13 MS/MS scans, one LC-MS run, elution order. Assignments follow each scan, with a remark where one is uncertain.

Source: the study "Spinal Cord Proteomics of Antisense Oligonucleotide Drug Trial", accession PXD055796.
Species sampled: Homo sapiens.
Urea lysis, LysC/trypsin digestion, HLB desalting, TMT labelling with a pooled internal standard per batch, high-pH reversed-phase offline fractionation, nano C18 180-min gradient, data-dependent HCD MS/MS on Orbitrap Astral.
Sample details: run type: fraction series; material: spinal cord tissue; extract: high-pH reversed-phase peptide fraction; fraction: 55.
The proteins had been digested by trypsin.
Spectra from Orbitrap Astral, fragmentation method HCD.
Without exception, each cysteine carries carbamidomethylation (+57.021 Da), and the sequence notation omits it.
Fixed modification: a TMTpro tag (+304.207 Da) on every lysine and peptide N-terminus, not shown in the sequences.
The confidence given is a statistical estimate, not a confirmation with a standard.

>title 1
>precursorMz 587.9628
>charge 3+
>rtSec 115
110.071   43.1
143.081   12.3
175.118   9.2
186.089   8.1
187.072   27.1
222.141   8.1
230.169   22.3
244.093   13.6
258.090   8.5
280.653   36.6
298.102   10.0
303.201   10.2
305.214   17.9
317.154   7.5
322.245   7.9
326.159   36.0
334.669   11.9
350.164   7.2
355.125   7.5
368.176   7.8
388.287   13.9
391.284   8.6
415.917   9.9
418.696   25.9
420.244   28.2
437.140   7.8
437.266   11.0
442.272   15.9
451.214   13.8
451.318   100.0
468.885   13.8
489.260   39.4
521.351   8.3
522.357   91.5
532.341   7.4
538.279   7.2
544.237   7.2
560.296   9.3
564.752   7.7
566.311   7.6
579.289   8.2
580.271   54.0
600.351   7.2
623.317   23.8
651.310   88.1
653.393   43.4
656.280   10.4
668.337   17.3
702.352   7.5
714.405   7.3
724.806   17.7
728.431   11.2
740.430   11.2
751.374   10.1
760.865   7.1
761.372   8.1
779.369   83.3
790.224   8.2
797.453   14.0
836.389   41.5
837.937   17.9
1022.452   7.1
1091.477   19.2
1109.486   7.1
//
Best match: N[Deamidated]CAQGEGSMAK
Est. probability: 99%
Backbone bonds with an ion: 10 of 10
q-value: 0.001
Taxon: Homo sapiens
Matched peaks: internal QG at 186.089, internal GE at 187.072, internal GEG at 244.093, tag ion at 305.214, b(1) at 420.244, y(1) at 451.318, y(2) at 522.357, b(2) at 580.271, a(3) at 623.317, b(3) at 651.310, y(3) at 653.393, y(4) at 740.430, a(4) at 751.374, b(4) at 779.369, y(5) at 797.453, b(5) at 836.389, b(7) at 1022.452, b(8)-H2O at 1091.477, b(8) at 1109.486

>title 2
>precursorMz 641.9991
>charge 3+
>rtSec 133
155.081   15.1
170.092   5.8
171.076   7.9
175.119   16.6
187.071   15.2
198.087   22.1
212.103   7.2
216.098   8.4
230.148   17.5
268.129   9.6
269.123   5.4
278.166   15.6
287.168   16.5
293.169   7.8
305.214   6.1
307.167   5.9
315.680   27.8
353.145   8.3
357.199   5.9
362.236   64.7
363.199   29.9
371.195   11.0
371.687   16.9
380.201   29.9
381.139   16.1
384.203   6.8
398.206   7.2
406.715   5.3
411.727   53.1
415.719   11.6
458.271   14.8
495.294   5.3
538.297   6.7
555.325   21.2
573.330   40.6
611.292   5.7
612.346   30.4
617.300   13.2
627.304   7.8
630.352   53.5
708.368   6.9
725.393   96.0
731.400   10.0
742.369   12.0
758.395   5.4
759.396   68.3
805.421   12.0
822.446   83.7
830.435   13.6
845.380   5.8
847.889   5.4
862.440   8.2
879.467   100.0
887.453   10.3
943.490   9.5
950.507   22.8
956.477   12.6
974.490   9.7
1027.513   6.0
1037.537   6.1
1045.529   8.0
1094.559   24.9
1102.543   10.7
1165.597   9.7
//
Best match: GPNGEAGSAGPP[Oxidation]GPP[Oxidation]GLR
Est. probability: 75%
Matched peaks: internal GP at 155.081, internal P[Oxidation]G at 171.076, y(1) at 175.119, internal GE at 187.071, internal AGS-H2O at 198.087, internal PN at 212.103, internal AGS at 216.098, internal GPP[Oxidation] at 268.129, internal PNG at 269.123, y(5)++ at 278.166, tag ion at 305.214, b(1) at 362.236, y(7)++ at 363.199, y(8)++ at 411.727, y(4) at 458.271, y(5)-NH3 at 538.297, y(5) at 555.325, b(3) at 573.330, y(6) at 612.346, b(4) at 630.352, y(7)-NH3 at 708.368, y(7) at 725.393, a(5) at 731.400, b(5)-NH3 at 742.369, b(5) at 759.396, y(8)-NH3 at 805.421, y(8) at 822.446, b(6) at 830.435, y(9)-NH3 at 862.440, y(9) at 879.467, b(7) at 887.453, y(10) at 950.507, b(8)-H2O at 956.477, b(8) at 974.490, b(9)-H2O at 1027.513, y(11) at 1037.537, b(9) at 1045.529, y(12) at 1094.559, b(10) at 1102.543, y(13) at 1165.597

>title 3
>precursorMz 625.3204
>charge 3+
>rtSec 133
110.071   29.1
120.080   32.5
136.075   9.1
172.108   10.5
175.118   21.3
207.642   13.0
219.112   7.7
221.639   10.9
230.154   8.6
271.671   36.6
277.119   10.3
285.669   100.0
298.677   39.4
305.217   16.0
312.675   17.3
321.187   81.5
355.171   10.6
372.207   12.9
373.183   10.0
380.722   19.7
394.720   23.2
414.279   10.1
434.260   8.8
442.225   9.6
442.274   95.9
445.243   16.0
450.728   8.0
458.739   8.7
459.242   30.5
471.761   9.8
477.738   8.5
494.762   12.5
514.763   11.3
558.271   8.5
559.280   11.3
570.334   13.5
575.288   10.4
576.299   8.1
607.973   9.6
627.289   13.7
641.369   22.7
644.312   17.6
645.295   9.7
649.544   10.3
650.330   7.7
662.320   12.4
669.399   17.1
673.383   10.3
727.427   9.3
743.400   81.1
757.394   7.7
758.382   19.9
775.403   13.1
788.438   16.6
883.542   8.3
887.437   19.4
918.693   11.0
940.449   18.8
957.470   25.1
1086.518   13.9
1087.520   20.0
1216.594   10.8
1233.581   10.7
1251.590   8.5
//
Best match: HQAFEAE[Dehydrated]LSANQSR
Est. probability: 75%
Alternative assignments: HQAFEAELS[Dehydrated]ANQSR, probability 15%
Positional isomers that this scan does not fully resolve.
Taxon: Homo sapiens
Matched peaks (best match): imm(H) at 110.071, imm(F) at 120.080, y(1) at 175.118, internal AF at 219.112, b(1)++ at 221.639, internal FE at 277.119, b(2)++ at 285.669, b(3)-NH3++ at 312.675, b(3)++ at 321.187, y(3)-NH3 at 373.183, b(4)++ at 394.720, a(1) at 414.279, b(1) at 442.274, b(5)-NH3++ at 450.728, b(5)++ at 459.242, b(6)++ at 494.762, b(2) at 570.334, y(5) at 575.288, b(3) at 641.369, y(6)-H2O at 644.312, y(6)-NH3 at 645.295, b(9)++ at 650.330, y(6) at 662.320, y(7)-H2O at 757.394, y(7)-NH3 at 758.382, y(7) at 775.403, b(4) at 788.438, y(9)-NH3 at 940.449, y(9) at 957.470, y(10) at 1086.518, y(11) at 1233.581

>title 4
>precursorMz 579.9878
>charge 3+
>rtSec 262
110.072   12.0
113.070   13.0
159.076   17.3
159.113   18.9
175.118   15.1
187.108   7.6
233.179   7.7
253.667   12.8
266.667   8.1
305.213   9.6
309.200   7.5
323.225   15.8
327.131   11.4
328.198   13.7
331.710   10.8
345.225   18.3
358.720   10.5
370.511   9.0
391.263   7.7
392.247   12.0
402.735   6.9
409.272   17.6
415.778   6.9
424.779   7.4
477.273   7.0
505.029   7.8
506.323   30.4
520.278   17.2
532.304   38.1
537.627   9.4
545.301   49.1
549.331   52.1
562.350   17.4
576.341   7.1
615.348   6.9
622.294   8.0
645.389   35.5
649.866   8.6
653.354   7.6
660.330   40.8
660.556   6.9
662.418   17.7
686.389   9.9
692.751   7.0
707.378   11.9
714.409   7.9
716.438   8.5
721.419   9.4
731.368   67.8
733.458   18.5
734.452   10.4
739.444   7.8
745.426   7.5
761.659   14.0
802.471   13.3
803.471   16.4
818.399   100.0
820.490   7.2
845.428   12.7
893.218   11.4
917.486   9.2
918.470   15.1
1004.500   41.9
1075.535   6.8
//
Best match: SRLASVSADAEVAR via the M+2 peak
Est. probability: 90%
Backbone bonds with an ion: 9 of 13
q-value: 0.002
Taxon: Homo sapiens
Matched peaks: y(1) at 175.118, tag ion at 305.213, y(3)-NH3 at 328.198, y(3) at 345.225, b(1) at 392.247, y(5) at 545.301, y(6) at 660.330, y(7) at 731.368, b(5)-NH3 at 802.471, b(5)-NH3 iso1 at 803.471, y(8) at 818.399, y(10) at 1004.500, y(11) at 1075.535

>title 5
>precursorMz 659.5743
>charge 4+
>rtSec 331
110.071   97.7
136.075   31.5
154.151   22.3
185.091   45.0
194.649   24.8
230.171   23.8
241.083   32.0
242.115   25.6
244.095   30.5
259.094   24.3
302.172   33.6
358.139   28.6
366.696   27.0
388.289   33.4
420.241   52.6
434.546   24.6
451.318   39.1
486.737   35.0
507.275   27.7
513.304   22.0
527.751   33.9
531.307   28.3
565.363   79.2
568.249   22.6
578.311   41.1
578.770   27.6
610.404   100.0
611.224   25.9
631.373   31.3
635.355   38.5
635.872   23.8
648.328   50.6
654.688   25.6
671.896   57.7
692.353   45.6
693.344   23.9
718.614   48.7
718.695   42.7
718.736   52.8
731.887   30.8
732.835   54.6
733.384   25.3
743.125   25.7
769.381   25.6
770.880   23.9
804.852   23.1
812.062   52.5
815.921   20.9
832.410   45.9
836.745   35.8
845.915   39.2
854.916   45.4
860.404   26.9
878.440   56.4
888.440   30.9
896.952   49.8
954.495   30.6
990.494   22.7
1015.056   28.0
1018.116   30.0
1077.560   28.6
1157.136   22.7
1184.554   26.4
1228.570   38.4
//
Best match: SDAN[Deamidated]RASSGGGGGGLMEEMNK via the M+1 peak
Est. probability: 55%
Matched peaks: y(1) at 451.318, b(2) at 507.275, y(2) at 565.363, b(3) at 578.311, y(9)-NH3++ at 648.328, b(4) at 693.344, y(13)++ at 770.880, b(5)-NH3 at 832.410, y(5) at 954.495, b(7)-NH3 at 990.494

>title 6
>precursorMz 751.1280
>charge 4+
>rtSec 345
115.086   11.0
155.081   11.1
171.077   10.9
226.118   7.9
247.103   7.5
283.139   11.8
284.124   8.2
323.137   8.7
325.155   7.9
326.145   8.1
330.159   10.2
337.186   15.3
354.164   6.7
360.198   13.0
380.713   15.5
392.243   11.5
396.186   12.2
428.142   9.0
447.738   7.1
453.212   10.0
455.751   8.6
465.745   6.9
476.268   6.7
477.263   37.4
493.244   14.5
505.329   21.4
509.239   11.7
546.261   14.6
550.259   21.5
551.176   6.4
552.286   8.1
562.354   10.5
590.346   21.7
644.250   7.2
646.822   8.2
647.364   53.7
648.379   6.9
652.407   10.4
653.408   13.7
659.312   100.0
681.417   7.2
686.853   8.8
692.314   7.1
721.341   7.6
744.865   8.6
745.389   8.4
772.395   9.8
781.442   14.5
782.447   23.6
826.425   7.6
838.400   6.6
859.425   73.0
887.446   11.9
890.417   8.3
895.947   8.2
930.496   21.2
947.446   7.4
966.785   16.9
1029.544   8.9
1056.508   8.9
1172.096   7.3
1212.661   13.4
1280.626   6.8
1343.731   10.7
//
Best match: GDIGP[Oxidation]P[Oxidation]GPQGPP[Oxidation]GPQGPNGLSIP[Oxidation]GEQGR
Est. probability: 25%
Alternative assignments: GDIGP[Oxidation]P[Oxidation]GP[Oxidation]QGPPGPQGPNGLSIP[Oxidation]GEQGR, probability 5%
Positional isomers that this scan does not fully resolve.
Matched peaks (best match): internal GP at 155.081, internal GP[Oxidation] at 171.077, internal PQ at 226.118, internal GPQ at 283.139, internal GP[Oxidation]P[Oxidation] at 284.124, internal GPNG at 326.145, y(6)++ at 330.159, y(3) at 360.198, internal P[Oxidation]GPQ at 396.186, internal P[Oxidation]GPQG at 453.212, b(2) at 477.263, internal PQGPP[Oxidation] at 493.244, internal P[Oxidation]P[Oxidation]GPQ at 509.239, y(5) at 546.261, internal P[Oxidation]GPQGP at 550.259, a(3) at 562.354, b(3) at 590.346, b(4) at 647.364, y(6) at 659.312, y(7) at 772.395, y(17)-NH3++ at 838.400, y(8) at 859.425, b(7) at 930.496, y(10) at 1029.544, y(22)-NH3++ at 1056.508, y(13)-NH3 at 1280.626

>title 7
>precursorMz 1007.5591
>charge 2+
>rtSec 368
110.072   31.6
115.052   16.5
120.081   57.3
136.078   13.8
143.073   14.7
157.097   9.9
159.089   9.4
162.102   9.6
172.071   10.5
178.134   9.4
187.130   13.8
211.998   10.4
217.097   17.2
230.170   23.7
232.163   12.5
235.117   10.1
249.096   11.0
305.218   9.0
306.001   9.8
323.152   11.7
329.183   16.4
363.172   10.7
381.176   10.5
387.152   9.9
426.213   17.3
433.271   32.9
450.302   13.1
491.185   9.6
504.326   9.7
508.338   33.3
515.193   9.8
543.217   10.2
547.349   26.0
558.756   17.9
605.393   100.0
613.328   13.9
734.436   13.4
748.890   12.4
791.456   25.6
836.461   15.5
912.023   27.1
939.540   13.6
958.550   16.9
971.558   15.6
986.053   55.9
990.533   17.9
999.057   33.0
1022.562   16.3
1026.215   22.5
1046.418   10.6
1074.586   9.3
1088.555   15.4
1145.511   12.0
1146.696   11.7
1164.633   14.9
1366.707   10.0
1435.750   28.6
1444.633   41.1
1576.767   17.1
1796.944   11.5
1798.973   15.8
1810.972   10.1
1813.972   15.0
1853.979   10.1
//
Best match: Q[Deamidated]RDYILEGEPGK
Est. probability: 25%
Alternative assignments: QRDYILEGEPGK via the M+1 peak, probability 10%
Deamidation and a 13C precursor both add about 1 Da.
Matched peaks (best match): imm(Y) at 136.078, y(2) at 508.338, y(3) at 605.393, y(4) at 734.436, y(5) at 791.456, parent-NH3++ at 999.057

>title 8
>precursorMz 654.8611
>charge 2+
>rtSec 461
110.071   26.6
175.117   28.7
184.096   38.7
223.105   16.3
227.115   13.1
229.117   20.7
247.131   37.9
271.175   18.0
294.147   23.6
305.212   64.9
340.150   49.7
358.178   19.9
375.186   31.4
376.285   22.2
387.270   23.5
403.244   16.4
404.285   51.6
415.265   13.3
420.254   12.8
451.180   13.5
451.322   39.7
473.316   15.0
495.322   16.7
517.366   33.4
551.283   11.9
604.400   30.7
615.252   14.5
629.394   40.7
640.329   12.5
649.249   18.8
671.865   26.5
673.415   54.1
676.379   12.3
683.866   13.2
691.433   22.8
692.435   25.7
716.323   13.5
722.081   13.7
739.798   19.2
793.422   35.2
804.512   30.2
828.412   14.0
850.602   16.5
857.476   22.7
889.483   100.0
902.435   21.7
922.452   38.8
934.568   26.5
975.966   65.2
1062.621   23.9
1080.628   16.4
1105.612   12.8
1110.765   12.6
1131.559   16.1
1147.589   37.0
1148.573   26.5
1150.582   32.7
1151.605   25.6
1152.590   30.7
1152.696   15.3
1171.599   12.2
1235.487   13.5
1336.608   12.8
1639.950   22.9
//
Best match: DMELEVLR
Est. probability: 98%
Backbone bonds with an ion: 6 of 7
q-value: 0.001
Taxon: Homo sapiens
Matched peaks: y(1) at 175.117, y(2)-NH3 at 271.175, tag ion at 305.212, y(3) at 387.270, b(2) at 551.283, y(5) at 629.394, b(4) at 793.422, y(7) at 889.483, b(5) at 922.452

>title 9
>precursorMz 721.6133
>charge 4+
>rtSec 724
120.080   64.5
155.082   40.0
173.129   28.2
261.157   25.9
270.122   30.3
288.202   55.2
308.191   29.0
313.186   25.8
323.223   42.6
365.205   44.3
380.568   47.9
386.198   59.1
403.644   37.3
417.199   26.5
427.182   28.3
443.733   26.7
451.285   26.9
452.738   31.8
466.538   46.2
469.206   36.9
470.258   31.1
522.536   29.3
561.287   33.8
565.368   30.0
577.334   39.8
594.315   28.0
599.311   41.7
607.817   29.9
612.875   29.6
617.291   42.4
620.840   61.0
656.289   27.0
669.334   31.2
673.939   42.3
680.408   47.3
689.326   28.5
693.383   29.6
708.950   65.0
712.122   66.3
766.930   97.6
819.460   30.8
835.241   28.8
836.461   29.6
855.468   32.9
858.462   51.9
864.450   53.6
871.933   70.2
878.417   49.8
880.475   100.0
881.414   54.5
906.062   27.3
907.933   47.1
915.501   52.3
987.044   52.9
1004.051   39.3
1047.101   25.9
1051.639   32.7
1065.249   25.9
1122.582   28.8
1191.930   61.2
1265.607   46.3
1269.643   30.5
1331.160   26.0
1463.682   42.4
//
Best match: TGGTVSDQALLFGDDDAGEGPSSLIR via the M+1 peak
Est. probability: 60%
Matched peaks: imm(F) at 120.080, y(2) at 288.202, y(8) at 858.462, y(18)-H2O++ at 907.933, y(9) at 915.501

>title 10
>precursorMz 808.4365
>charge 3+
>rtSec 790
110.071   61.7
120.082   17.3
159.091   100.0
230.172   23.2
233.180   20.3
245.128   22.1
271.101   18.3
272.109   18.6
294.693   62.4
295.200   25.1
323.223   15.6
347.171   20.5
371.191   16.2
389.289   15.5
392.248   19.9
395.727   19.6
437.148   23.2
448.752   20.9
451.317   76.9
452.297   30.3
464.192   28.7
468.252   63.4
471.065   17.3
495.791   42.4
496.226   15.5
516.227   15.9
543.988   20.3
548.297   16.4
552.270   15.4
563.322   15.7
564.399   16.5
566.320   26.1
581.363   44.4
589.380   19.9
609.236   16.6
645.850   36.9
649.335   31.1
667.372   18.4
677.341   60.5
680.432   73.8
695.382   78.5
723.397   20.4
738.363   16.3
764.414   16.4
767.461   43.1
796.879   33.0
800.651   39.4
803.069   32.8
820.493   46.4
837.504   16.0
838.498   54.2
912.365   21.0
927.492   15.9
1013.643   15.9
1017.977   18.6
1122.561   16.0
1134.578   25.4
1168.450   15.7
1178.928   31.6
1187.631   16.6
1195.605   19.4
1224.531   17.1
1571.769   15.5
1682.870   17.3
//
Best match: YIVSAWYNMGMTLHK via the M+1 peak
Est. probability: 99%
Backbone bonds with an ion: 8 of 14
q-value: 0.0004
Taxon: Homo sapiens
Matched peaks: imm(H) at 110.071, imm(W) at 159.091, y(2)++ at 294.693, y(1) at 451.317, internal WYN at 464.192, y(6)++ at 495.791, b(2) at 581.363, b(3) at 680.432, b(4) at 767.461, b(5)-H2O at 820.493, b(5) at 838.498, b(7) at 1187.631

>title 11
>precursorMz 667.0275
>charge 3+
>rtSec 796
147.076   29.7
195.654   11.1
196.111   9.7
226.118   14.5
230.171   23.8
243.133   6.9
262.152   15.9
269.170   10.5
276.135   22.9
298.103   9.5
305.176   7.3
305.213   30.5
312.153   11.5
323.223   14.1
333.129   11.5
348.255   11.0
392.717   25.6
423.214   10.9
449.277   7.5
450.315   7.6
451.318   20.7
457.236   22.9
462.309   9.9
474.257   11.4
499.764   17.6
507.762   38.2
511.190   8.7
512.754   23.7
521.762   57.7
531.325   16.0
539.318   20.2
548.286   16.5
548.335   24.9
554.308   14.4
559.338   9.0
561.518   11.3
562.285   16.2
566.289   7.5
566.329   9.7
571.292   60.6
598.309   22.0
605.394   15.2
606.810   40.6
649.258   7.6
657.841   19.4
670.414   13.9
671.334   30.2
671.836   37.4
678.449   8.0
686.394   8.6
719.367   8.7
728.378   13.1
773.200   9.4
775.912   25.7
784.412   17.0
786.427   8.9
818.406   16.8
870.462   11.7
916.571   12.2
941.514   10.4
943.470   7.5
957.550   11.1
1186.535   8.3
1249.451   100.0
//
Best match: QVHDEEVAELLATLQ
Est. probability: 98%
Backbone bonds with an ion: 8 of 14
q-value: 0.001
Taxon: Homo sapiens
Matched peaks: y(1) at 147.076, y(2)-NH3 at 243.133, tag ion at 305.213, b(4)++ at 392.717, b(5)++ at 457.236, b(6)-H2O++ at 512.754, b(6)++ at 521.762, b(7)-H2O++ at 562.285, b(7)++ at 571.292, b(8)-NH3++ at 598.309, b(8)++ at 606.810, b(9)++ at 671.334, b(9)++ iso1 at 671.836, b(10)-NH3++ at 719.367, b(11)-NH3++ at 775.912, b(4) at 784.412, b(13)++ at 870.462, y(9) at 957.550

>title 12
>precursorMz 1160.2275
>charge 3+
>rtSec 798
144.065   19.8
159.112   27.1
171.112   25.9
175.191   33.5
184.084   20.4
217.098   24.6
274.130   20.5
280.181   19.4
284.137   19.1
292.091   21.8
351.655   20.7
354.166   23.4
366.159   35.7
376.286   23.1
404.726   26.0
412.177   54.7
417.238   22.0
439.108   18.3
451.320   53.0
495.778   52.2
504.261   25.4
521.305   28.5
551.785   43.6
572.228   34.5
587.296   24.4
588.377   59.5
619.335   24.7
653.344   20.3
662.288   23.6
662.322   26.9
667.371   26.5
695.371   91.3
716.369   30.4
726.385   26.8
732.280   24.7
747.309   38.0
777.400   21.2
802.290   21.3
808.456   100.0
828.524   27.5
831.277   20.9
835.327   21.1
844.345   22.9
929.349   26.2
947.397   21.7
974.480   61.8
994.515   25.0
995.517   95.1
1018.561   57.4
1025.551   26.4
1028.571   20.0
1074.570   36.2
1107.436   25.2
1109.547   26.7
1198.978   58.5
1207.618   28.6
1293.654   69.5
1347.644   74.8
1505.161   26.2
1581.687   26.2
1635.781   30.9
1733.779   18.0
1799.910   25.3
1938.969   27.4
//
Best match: ENFLGEDDDFVDLEELSSQTGGGMHK via the M+1 peak
Est. probability: 90%
Backbone bonds with an ion: 8 of 25
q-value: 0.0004
Taxon: Homo sapiens
Matched peaks: y(5)++ at 417.238, y(1) at 451.320, y(8)-NH3++ at 551.785, y(2) at 588.377, a(3) at 667.371, b(3) at 695.371, b(4) at 808.456, b(6) at 994.515, b(6) iso1 at 995.517, b(7) at 1109.547, y(10) at 1293.654, b(25)-H2O++ at 1505.161

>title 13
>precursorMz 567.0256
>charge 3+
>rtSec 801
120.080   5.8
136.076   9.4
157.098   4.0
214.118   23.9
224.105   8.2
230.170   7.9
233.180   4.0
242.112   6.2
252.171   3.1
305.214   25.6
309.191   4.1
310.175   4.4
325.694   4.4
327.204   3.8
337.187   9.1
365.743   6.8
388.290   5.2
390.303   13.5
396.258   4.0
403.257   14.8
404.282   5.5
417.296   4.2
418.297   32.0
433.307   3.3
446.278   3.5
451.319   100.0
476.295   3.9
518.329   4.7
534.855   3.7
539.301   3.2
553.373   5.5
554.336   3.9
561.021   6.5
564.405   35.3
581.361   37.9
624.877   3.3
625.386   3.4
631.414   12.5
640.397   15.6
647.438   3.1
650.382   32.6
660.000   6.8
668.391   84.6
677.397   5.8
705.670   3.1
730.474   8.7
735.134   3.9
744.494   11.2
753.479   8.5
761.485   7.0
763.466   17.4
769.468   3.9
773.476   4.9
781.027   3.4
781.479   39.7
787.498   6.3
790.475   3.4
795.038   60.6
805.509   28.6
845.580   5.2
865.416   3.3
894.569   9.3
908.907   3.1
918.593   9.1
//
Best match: LYSILGTT[Dehydrated]LK
Est. probability: 65%
Alternative assignments: LYSILGT[Dehydrated]TLK, probability 20%
Positional isomers that this scan does not fully resolve.
Taxon: Homo sapiens
Matched peaks (best match): imm(Y) at 136.076, internal GTT[Dehydrated]-H2O at 224.105, internal GTT[Dehydrated] at 242.112, tag ion at 305.214, y(4)-H2O++ at 365.743, a(1) at 390.303, y(5)++ at 403.257, b(1) at 418.297, y(1)-H2O at 433.307, y(1) at 451.319, a(2) at 553.373, parent-H2O+++ at 561.021, y(2) at 564.405, b(2) at 581.361, a(3) at 640.397, y(3) at 647.438, b(3)-H2O at 650.382, b(3) at 668.391, y(4)-H2O at 730.474, a(4) at 753.479, b(4)-H2O at 763.466, b(4) at 781.479, y(5)-H2O at 787.498, y(5) at 805.509, b(5) at 894.569, y(6) at 918.593